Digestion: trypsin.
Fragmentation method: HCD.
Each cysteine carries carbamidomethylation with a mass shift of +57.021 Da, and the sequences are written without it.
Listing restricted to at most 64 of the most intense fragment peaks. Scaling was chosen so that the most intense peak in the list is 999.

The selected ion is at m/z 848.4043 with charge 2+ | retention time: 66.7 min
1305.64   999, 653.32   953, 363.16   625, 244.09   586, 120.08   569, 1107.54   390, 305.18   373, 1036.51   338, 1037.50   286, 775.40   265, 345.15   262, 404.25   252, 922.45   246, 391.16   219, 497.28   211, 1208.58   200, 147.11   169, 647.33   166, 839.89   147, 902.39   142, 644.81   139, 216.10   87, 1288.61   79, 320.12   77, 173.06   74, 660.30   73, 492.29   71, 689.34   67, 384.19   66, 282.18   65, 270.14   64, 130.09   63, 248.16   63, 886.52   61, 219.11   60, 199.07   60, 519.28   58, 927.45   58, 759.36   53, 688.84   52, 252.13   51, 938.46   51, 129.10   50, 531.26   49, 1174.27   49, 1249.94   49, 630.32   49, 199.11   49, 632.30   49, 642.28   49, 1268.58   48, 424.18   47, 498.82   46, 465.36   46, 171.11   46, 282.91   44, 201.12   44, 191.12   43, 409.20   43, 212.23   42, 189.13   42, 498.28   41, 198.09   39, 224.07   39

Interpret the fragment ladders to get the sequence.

A neutral mass of 1694.794 Da follows from the precursor at m/z 848.4043 with charge 2+.

The y ions, taken from the C-terminus, build up from water plus a proton (19.018):
y1 147.11: +128.09 = K
y2 248.16: +101.05 = T
y3 305.18: +57.02 = G
y4 404.25: +99.07 = V
y5 519.28: +115.03 = D
y6 647.33: +128.05 = Q
y7 775.40: +128.07 = Q
y8 922.45: +147.05 = F
y9 1036.51: +114.06 = N
y10 1107.54: +71.03 = A
y11 1208.58: +101.04 = T
y12 1305.64: +97.06 = P
Last y -> MH+ (whole peptide): 390.16 = a stretch that the mass alone does not identify

The b series is read from the N-terminus and starts from a proton (1.007):
b? 320.12: +319.11 = a stretch that the mass alone does not identify
b? 391.16: +71.04 = A
b? 660.30: +269.14 = a stretch that the mass alone does not identify

Together the steps give [319.11]APTANFQQDVGTK, with each open stretch written as its mass.

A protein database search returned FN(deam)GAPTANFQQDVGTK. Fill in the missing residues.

- FN(deam)G: calculated 319.117, observed 319.11
Peptide mass: 1694.790 Da (calculated).

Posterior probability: 99%
Fragment matches: 120.08 immonium F; 129.10 y1-H2O; 130.09 y1-NH3; 147.11 y1; 171.11 int(PT-CO); 173.06 int(N(deam)G); 199.11 int(PT); 216.10 int(QD-CO); 244.09 int(QD); 248.16 y2; 252.13 int(APT-H2O); 270.14 int(APT); 305.18 y3; 320.12 b3; 363.16 a4; 384.19 int(PTAN); 391.16 b4; 404.25 y4; 519.28 y5; 531.26 int(PTANF); 632.30 a7; 642.28 b7-H2O; 644.81 y12-NH3^2; 647.33 y6; 653.32 y12^2; 660.30 b7; 688.84 y13^2; 689.34 y13^2 isotope; 775.40 y7; 839.89 precursor-NH3^2; 922.45 y8; 1036.51 y9; 1107.54 y10; 1208.58 y11; 1288.61 y12-NH3; 1305.64 y12